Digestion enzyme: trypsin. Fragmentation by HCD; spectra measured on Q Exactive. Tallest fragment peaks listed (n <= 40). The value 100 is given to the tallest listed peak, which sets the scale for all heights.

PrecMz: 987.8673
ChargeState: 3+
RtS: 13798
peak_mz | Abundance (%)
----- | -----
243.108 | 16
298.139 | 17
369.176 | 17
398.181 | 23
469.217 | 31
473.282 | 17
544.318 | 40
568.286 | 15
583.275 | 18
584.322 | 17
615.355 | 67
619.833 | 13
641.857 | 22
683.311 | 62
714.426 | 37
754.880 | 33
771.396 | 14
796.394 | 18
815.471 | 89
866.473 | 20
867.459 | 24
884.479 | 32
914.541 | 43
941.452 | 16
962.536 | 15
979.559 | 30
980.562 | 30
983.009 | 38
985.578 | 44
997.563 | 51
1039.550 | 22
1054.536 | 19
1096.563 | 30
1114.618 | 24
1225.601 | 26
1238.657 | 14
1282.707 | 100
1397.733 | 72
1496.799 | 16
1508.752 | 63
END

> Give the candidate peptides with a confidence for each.
- NQTGSIGLLLPWNAVDPAEAVTVAAQAVR - 99%

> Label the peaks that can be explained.
243.11 = b2, 298.14 = int. PAE, 369.18 = int. PAEA, 398.18 = int. PWN, 469.22 = int. PWNA, 473.28 = y4, 544.32 = y5, 568.29 = int. PWNAV, 584.32 = y12-18^2+, 615.36 = y6, 641.86 = y13^2+, 683.31 = int. PWNAVD, 714.43 = y7, 771.40 = b8, 815.47 = y8, 866.47 = b9-18, 867.46 = b9-17, 884.48 = b9, 914.54 = y9, 979.56 = b10-18, 980.56 = b10-18 isotope, 983.01 = y19^2+, 985.58 = y10, 997.56 = b10, 1039.55 = y20^2+, 1114.62 = y11, 1282.71 = y13, 1397.73 = y14, 1496.80 = y15

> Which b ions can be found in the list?
b2, b8, b9 and b10.

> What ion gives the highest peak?
Peak m/z 1282.707 -> y13: the last 13 residues (PAEAVTVAAQAVR), charge 1+.

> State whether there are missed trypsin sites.
No.